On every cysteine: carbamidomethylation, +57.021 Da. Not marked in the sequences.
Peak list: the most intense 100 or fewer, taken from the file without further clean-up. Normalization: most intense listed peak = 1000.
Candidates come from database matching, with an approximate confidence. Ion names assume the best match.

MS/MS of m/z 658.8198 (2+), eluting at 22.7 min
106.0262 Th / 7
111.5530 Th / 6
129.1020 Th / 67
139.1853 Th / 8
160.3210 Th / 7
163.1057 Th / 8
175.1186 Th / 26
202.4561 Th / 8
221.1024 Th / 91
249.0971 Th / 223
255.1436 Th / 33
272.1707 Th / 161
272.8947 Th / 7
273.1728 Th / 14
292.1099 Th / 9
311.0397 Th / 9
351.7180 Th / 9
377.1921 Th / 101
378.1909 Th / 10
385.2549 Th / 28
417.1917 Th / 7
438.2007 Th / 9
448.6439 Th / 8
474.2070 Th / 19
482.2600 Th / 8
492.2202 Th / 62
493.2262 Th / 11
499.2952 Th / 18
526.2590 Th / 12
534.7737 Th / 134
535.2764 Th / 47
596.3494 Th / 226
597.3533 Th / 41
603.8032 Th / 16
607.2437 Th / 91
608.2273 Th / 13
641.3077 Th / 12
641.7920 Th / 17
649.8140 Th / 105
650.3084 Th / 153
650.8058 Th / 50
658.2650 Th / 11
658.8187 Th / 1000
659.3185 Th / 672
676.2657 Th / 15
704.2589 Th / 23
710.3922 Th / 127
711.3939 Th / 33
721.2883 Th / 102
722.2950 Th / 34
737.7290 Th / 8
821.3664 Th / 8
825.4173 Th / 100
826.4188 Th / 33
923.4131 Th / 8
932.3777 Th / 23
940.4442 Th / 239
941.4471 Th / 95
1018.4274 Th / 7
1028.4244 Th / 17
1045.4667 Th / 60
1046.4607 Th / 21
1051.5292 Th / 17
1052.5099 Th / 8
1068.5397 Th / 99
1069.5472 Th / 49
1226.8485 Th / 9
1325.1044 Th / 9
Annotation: p^2+ at 658.82, p^2+ M+1 at 659.32, y8 at 940.44, y5 at 596.35, b2 at 249.10, y2 at 272.17, p-17^2+ at 650.31, y9^2+ at 534.77, y6 at 710.39, p-18^2+ at 649.81, b6 at 721.29, b3 at 377.19, y7 at 825.42, y9 at 1068.54, y8 M+1 at 941.45, a2 at 221.10, b5 at 607.24, b4 at 492.22, b9 at 1045.47, p-17^2+ M+1 at 650.81, y9 M+1 at 1069.55, y9^2+ M+1 at 535.28, y5 M+1 at 597.35, b6 M+1 at 722.30, y2-17 at 255.14, y6 M+1 at 711.39, y7 M+1 at 826.42, y3 at 385.25, y1 at 175.12, b6-17 at 704.26, b8 at 932.38, b9 M+1 at 1046.46, b4-18 at 474.21, y4 at 499.30, y2 M+1 at 273.17, y9-17^2+ at 526.26, b4 M+1 at 493.23, y8-17 at 923.41
Proposed peptides:
  (-17.03)-QHKDDNPNLPR 0.99
PTMs: cyclisation to pyroglutamate on the N-terminus; Molecular formula: C55H85N19O19; Protein match: Albumin (ALB, P02768); Protein positions: 128-138; Stretches of unproven order: Q1-H2

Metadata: This sample is of Homo sapiens origin. Method used for fragmentation: HCD.